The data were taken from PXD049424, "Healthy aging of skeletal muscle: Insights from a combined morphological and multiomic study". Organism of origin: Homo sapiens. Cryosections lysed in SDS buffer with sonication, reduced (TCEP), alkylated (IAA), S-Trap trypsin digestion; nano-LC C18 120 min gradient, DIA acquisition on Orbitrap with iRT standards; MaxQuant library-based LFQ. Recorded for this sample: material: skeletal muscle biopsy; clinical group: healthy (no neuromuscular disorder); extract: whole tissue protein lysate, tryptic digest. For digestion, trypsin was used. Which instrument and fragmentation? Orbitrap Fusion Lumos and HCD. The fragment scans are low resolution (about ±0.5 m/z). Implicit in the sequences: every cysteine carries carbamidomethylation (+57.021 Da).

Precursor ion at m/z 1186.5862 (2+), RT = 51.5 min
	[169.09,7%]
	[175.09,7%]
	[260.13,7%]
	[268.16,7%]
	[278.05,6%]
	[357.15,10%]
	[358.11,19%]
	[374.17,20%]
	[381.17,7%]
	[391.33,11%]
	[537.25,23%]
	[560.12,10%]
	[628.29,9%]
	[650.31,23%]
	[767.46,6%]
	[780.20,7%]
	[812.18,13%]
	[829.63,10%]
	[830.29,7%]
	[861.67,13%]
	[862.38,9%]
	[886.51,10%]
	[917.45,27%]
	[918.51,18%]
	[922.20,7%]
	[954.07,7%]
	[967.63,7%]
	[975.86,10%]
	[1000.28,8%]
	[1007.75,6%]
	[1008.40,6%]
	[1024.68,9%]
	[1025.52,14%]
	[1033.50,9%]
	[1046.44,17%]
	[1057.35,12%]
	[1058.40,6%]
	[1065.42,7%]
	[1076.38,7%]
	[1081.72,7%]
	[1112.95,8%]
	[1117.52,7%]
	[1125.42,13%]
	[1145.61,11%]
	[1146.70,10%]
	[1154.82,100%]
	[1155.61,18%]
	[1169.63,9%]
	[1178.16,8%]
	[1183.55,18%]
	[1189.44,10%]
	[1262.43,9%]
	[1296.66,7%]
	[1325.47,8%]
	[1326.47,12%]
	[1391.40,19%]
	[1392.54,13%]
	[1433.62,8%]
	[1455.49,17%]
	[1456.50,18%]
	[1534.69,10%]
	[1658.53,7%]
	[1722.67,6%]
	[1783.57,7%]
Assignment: IEDMAM(ox)MTHLHEPAVLYNLK [low] / IEDMAMM(ox)THLHEPAVLYNLK [low]
Measured neutral mass: 2371.158 Da
Ion assignments (best match):
260.13	y2
357.15	y3-NH3
358.11	b3
374.17	y3
537.25	y4
560.12	b5
650.31	y5
917.45	y8
918.51	y8 iso1
922.20	b8-NH3
1008.40	y17++
1046.44	y9
1065.42	y18++
1076.38	b9
1183.55	y10
1189.44	b10
1296.66	y11
1326.47	b11
1433.62	y12
1455.49	b12
1456.50	b12 iso1
1534.69	y13
1722.67	b15